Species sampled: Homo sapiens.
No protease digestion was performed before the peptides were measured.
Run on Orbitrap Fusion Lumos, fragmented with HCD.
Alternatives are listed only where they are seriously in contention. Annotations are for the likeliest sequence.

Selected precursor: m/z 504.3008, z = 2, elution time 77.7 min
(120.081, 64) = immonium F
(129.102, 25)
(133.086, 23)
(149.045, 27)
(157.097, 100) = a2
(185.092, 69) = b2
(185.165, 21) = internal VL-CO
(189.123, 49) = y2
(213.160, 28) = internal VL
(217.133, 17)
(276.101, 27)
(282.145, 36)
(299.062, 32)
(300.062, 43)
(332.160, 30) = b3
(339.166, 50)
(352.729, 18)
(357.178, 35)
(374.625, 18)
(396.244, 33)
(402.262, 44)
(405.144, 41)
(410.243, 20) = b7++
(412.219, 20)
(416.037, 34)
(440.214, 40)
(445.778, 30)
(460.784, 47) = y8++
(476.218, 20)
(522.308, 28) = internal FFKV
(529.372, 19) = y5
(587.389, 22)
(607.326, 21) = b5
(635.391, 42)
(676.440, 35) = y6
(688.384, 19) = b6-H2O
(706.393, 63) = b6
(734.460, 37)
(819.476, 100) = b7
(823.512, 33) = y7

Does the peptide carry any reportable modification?
Nope.

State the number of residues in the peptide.
Its length is 9 residues.

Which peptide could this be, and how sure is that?
SPFFKVLVA
Match confidence: very high, 99%

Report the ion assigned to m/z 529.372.
You are looking at y5 at m/z 529.372, which corresponds to the last 5 residues (KVLVA), charge 1+.

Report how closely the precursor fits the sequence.
Calc. m/z 504.2999, error +1.9 ppm.